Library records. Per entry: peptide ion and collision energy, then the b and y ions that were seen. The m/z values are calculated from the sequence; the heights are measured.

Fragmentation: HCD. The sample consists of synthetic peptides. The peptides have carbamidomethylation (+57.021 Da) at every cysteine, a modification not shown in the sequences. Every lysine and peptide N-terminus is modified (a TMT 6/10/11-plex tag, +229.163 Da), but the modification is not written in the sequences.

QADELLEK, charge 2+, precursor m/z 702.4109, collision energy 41
358.2288	70	b1+
376.2757	68	y1+
429.2659	24	b2+
505.3183	42	y2+
544.2928	100	b3+
618.4024	38	y3+
673.3354	83	b4+
731.4865	27	y4+
786.4195	64	b5+
860.5291	31	y5+
899.5035	32	b6+
975.5560	15	y6+
1028.5461	27	b7+
1046.5931	31	y7+

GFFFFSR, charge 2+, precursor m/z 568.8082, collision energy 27
175.1190	100	y1+
262.1510	11	y2+
287.1917	17	b1+
409.2194	10	y3+
434.2601	34	b2+
556.2878	10	y4+
581.3285	50	b3+
703.3562	9	y5+
728.3969	85	b4+
850.4246	7	y6+
875.4653	53	b5+
962.4974	39	b6+

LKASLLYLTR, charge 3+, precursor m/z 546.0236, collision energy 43
175.1190	56	y1+
276.1666	6	y2+
343.2543	12	b1+
350.7597	11	b2++
386.2783	10	b3++
389.2507	6	y3+
429.7943	43	b4++
486.3363	76	b5++
542.8784	100	b6++
552.3140	12	y4+
624.4100	34	b7++
647.4082	15	y9++
665.3981	10	y5+
680.9520	5	b8++
700.5121	1	b2+
731.4759	8	b9++
778.4822	6	y6+
858.5813	2	b4+
865.5142	8	y7+
936.5513	12	y8+
971.6653	3	b5+
1084.7494	3	b6+

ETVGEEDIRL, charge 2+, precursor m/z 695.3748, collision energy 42
132.1019	1	y1+
288.2030	95	y2+
359.2128	27	b1+
401.2871	100	y3+
460.2605	24	b2+
516.3140	5	y4+
559.3289	16	b3+
616.3503	14	b4+
629.8275	3	b9++
645.3566	4	y5+
745.3929	17	b5+
831.4207	5	y7+
874.4355	9	b6+
930.4891	3	y8+
989.4625	43	b7+
1031.5367	5	y9+
1102.5465	2	b8+

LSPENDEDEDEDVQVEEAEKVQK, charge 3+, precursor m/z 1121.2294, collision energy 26
343.2543	24	b1+
376.2757	16	y1+
430.2863	34	b2+
480.8340	14	y4++
504.3343	28	y2+
580.8738	15	y6++
603.4027	18	y3+
645.3951	24	y7++
656.3817	15	b4+
709.9164	12	y8++
759.4506	10	y9++
823.4799	19	y10++
873.0141	82	y11++
885.4515	42	b6+
995.0489	69	y13++
1014.4941	14	b7+
1117.0836	100	y15++
1129.5211	45	b8+
1174.5970	18	y16++
1239.1184	56	y17++
1258.5636	13	b9+
1289.7830	15	y7+
1353.6533	27	y19++
1373.5906	31	b10+
1380.1428	22	b20++
1418.8256	17	y8+
1429.6770	38	b21++
1466.7010	81	y21++
1493.7063	37	b22++
1510.2170	52	y22++
1517.8939	15	y9+
1617.6602	30	b12+
1716.7285	13	b13+

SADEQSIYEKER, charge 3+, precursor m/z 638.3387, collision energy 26
175.1190	60	y1+
304.1616	5	y2+
317.2022	10	b1+
331.2133	35	y3++
388.2393	7	b2+
477.2663	8	y5++
503.2663	82	b3+
577.3243	7	y7++
641.3536	49	y8++
705.8749	100	y9++
760.3675	9	b5+
790.4620	5	y4+
798.9070	11	y11++
805.4273	7	b10++
847.3995	26	b6+
869.9486	93	b11++
953.5254	13	y5+
960.4836	12	b7+
1252.5895	11	b9+

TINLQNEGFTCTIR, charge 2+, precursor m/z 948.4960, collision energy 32
175.1190	61	y1+
288.2030	12	y2+
331.2179	100	b1+
389.2507	13	y3+
444.3019	62	b2+
549.2814	10	y4+
558.3448	81	b3+
650.3290	15	y5+
671.4290	43	b4+
797.3975	7	y6+
799.4875	54	b5+
854.4189	58	y7+
913.5305	23	b6+
983.4615	17	y8+
1042.5730	37	b7+
1097.5044	37	y9+
1099.5945	21	b8+
1225.5630	38	y10+
1246.6630	20	b9+
1338.6471	30	y11+
1347.7106	8	b10+
1452.6899	46	y12+
1507.7412	4	b11+
1565.7740	26	y13+
1608.7889	4	b12+
1721.8730	10	b13+

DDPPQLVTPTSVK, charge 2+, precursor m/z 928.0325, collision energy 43
345.1971	48	b1+
376.2757	23	y1+
460.2241	100	b2+
475.3441	6	y2+
557.2769	10	b3+
562.3762	8	y3+
654.3297	1	b4+
663.4238	3	y4+
760.4766	13	y5+
782.3882	9	b5+
861.5243	3	y6+
895.4723	3	b6+